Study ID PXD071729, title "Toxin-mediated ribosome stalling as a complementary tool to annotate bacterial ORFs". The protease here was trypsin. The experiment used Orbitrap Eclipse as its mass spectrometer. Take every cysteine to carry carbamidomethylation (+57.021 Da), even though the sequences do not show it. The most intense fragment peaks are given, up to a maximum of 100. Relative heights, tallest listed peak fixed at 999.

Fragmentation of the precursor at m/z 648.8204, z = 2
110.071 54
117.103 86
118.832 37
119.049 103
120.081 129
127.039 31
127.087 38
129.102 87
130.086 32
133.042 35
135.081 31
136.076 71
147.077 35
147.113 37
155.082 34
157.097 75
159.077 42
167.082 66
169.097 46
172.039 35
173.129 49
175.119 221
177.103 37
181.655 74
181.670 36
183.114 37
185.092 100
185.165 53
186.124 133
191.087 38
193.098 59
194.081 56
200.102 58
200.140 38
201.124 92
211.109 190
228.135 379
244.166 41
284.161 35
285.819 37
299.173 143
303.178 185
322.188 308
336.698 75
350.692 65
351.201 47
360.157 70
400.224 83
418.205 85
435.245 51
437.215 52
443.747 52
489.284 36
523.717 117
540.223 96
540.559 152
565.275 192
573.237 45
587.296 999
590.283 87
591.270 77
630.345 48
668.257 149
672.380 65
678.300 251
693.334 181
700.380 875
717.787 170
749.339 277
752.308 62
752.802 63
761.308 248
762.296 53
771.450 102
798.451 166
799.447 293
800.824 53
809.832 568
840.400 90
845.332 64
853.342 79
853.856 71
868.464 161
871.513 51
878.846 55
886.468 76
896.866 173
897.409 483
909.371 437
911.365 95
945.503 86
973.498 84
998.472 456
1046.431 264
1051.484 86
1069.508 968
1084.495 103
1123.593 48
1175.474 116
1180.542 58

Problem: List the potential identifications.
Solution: {"VQATGFQFDAGR": "99%"}

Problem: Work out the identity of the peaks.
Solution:
120.081 → imm(F)
175.119 → y(1)
200.140 → a(2)
211.109 → b(2)-NH3
228.135 → b(2)
299.173 → b(3)
303.178 → y(3)
400.224 → b(4)
418.205 → y(4)
565.275 → y(5)
590.283 → y(11)-H2O 2+
693.334 → y(6)
840.400 → y(7)
998.472 → y(9)
1069.508 → y(10)
1180.542 → y(11)-NH3
Further peaks fit a co-eluting peptide: ARPFDLVSSPSVCEHCASGCAQR (4+, m/z 648.54): b(5) 587.296, y(5) 591.270, y(6) 678.300, b(6) 700.380, y(7) 749.339, b(7) 799.447, y(8) 909.371, y(9) 1046.431, y(10) 1175.474